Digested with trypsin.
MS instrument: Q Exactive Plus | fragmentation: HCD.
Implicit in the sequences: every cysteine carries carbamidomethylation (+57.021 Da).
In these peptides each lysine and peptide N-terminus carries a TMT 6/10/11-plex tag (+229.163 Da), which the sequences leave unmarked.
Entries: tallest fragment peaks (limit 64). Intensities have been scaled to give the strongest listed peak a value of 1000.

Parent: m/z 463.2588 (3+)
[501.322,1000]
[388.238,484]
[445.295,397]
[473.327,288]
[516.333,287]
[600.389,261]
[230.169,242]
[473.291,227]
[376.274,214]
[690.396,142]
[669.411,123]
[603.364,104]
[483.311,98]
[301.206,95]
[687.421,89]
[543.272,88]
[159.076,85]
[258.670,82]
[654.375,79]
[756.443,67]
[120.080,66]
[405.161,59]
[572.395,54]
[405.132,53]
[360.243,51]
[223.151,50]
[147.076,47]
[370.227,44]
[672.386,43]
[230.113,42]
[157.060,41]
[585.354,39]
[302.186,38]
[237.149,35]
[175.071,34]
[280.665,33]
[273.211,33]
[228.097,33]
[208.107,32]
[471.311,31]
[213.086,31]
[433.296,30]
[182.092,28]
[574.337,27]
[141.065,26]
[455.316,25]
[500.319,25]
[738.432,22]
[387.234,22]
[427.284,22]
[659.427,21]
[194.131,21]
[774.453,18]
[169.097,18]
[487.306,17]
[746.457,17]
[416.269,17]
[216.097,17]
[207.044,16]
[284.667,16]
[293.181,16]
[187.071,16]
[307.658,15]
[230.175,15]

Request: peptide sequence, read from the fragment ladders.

Precursor: m/z 463.2588; charge: 3+; neutral mass: 1386.755 Da.

From a start of one proton (1.007), the b ions read from the N-terminal end:
b1 301.206: +300.199 = A with the terminal +229.16
b2 388.238: +87.032 = S
b3 501.322: +113.084 = L/I
b4 600.389: +99.067 = V
b5 687.421: +87.032 = S
b6 774.453: +87.032 = S
From the final b ion to the whole peptide (MH+ minus water): 595.30 = an unassigned stretch

Result: ASLVSS{595.30}, incomplete where a mass is shown. L stands for leucine or isoleucine, which have the same mass.

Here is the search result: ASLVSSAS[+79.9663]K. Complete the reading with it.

AS[+79.9663]K[+229.1629] accounts for the 595.30 gap (calc. 595.293).
Calculated mass 1386.753 Da; observed 1386.755 Da.

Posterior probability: 99%
Fragment assignments:
mz,ion
141.065,internal-SA-H2O
147.076,internal-SS-CO
157.060,internal-SS-H2O
159.076,internal-SA
175.071,internal-SS
223.151,y2-H3PO4^2+
230.169,intact tag
258.670,y3-H3PO4^2+
273.211,a1
301.206,b1
302.186,y4-H3PO4^2+
307.658,y3^2+
360.243,a2
370.227,b2-H2O
376.274,y1
388.238,b2
445.295,y2-H3PO4
473.327,a3
483.311,b3-H2O
501.322,b3
516.333,y3-H3PO4
543.272,y2
572.395,a4
600.389,b4
603.364,y4-H3PO4
659.427,a5
669.411,b5-H2O
687.421,b5
690.396,y5-H3PO4
746.457,a6
756.443,b6-H2O
774.453,b6